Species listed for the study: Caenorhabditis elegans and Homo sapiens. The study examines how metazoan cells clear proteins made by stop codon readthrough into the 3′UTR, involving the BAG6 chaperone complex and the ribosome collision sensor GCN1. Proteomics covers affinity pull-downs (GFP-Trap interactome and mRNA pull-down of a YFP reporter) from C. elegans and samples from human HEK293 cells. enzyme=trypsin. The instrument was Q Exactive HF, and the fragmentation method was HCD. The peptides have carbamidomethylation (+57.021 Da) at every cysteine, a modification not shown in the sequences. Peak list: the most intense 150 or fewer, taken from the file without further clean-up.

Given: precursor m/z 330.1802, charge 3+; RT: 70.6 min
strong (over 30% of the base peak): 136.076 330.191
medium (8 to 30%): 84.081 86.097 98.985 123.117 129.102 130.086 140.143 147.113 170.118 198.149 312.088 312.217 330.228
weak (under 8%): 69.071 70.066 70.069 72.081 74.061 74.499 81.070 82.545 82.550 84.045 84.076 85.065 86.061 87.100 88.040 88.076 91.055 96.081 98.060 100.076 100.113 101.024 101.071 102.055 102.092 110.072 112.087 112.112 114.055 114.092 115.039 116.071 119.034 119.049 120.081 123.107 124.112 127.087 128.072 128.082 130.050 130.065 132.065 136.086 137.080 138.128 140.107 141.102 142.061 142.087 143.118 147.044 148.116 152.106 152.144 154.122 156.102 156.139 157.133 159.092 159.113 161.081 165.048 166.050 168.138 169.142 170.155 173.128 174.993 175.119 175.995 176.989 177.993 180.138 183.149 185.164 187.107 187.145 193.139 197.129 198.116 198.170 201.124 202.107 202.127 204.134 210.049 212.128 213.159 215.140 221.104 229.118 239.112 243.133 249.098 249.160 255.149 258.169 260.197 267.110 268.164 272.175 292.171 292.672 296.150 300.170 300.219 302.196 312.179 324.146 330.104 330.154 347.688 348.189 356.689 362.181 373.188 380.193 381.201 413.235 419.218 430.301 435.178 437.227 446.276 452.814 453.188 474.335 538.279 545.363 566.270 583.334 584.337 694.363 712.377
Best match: YLEHWIK [99%]
PTMs: none | Chemical formula: C49H69N11O11 | Bonds covered: 6 of 6 | Species: Caenorhabditis elegans | Neutral mass: 987.519 Da | Stretches of unproven order: none
Assigned peaks: 74.061 (y1++); 84.045 (imm. E-H2O); 84.081 (imm. K-NH3); 86.097 (imm. L/I); 87.100 (imm. L/I M+1); 102.055 (imm. E); 110.072 (imm. H); 129.102 (y1-H2O); 130.086 (y1-NH3); 136.076 (imm. Y); 137.080 (imm. Y M+1); 147.113 (y1); 148.116 (y1 M+1); 159.092 (imm. W); 249.160 (a2); 260.197 (y2); 292.171 (y4++); 292.672 (y4++ M+1); 347.688 (y5-H2O++); 348.189 (y5-H2O++ M+1); 356.689 (y5++); 362.181 (int(LEH-H2O)); 380.193 (int(LEH)); 413.235 (y6++); 435.178 (int(EHW-H2O)); 437.227 (int(HWI)); 446.276 (y3); 453.188 (int(EHW)); 566.270 (int(LEHW)); 583.334 (y4); 584.337 (y4 M+1); 694.363 (y5-H2O); 712.377 (y5)